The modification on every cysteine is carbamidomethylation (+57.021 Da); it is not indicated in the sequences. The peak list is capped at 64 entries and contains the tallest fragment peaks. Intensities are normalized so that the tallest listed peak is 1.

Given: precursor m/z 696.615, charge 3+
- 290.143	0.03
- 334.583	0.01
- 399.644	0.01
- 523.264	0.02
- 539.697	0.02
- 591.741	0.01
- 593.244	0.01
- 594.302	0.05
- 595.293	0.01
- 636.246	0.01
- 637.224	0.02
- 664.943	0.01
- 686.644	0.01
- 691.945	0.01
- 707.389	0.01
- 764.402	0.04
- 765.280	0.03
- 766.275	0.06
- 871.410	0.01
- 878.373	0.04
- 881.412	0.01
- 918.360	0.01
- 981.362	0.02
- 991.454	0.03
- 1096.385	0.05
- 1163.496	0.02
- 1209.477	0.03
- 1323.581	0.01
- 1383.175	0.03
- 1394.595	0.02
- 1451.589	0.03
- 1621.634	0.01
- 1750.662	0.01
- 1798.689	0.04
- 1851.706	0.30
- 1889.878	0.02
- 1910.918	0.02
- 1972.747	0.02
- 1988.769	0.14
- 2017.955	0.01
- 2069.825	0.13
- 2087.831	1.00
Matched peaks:
m/z 1096.385: b9
m/z 878.373: y7
m/z 765.280: y6
m/z 1209.477: b10
m/z 290.143: y2
m/z 1451.589: b12
m/z 991.454: y8
m/z 1163.496: y10
m/z 981.362: b8
m/z 539.697: b9-H2O(2+)
m/z 636.246: y5
Shortlist:
  VHTECCHGDLLECADDR selected as M+1 (prob. 90%)
Modified residues: only the fixed ones; Formula: C81H127N27O32S3; Calculated mass: 2085.8303 Da; Explained intensity: 13%; Bond coverage: 7 of 16; Protein's organism: Homo sapiens

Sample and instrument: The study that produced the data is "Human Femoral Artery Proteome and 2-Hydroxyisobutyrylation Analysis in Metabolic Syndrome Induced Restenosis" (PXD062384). Sample origin: Homo sapiens. Proteins were cut into peptides with trypsin. Run on timsTOF Pro. The peak lists were processed by MaxQuant, which moves fragments of known charge to their 1+ m/z.